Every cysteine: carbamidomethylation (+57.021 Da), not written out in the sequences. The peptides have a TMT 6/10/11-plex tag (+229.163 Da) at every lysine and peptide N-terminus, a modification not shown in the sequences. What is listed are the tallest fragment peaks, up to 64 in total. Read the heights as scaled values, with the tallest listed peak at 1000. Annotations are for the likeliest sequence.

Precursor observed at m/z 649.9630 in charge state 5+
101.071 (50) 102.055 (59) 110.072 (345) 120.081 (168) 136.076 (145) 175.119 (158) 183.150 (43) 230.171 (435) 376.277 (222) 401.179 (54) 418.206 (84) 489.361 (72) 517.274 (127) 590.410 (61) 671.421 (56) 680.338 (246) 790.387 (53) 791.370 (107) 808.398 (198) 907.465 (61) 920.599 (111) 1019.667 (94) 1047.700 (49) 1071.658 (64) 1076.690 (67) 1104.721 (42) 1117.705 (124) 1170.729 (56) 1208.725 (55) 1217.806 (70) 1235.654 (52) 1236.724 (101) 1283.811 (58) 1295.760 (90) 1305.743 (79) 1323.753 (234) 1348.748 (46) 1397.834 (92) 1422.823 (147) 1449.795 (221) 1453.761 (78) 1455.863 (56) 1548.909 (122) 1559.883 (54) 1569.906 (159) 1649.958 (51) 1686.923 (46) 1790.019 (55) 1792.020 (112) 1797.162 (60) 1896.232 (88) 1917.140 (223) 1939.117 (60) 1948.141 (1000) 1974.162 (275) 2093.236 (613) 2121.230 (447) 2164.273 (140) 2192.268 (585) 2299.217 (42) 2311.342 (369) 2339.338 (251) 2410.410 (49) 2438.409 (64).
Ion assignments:
y1: 175.12
y3: 418.21
y4: 517.27
y5: 680.34
y6: 808.40
y7: 907.47
y12: 1686.92
b4: 920.60
b5: 1019.67
b6: 1076.69
b7: 1236.72
b8: 1323.75
b9: 1422.82
b10: 1559.88
b11: 1917.14
b12: 1974.16
b13: 2121.23
b14: 2192.27
b15: 2339.34
b16: 2438.41
y3-NH3: 401.18
y6-H2O: 790.39
y6-NH3: 791.37
b8-H2O: 1305.74
a7: 1208.73
a8: 1295.76
a13: 2093.24
a14: 2164.27
a15: 2311.34
a16: 2410.41
immonium Q: 101.07
immonium E: 102.06
immonium H: 110.07
immonium F: 120.08
immonium Y: 136.08
whole tag: 230.17
Likeliest peptide: YGKIVGCSVHKGFAFVQYVNER
Probability correct: 99%
Other candidates: none
Modifications: only the fixed ones
Chemical formula: C141[13C]12H236N35[15N]3O37S
Theoretical neutral mass: 3244.7788 Da
Matched intensity: 67%
Protein match: Heterogeneous nuclear ribonucleoproteins C1/C2 (HNRNPC, P07910)
Species: Homo sapiens

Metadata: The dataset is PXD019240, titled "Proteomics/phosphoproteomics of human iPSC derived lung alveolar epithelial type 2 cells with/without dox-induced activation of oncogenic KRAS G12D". Species sampled: Homo sapiens. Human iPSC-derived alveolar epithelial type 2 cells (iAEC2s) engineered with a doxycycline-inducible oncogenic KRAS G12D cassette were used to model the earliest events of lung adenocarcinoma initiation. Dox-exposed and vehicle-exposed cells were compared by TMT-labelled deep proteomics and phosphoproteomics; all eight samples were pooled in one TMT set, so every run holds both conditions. Experimental condition: strain: iPSC line with NKX2-1 GFP and SFTPC tdTomato reporters; material: iPSC-derived alveolar epithelial type 2 cells; genotype: doxycycline-inducible KRAS G12D in AAVS1; extract: whole proteome; tmt mix: doxycycline vs vehicle. Digested with trypsin. Tandem mass spectra were obtained on Q Exactive HF-X. These are deconvoluted peaks, so an ion of higher charge, the precursor included, can appear at its 1+ m/z.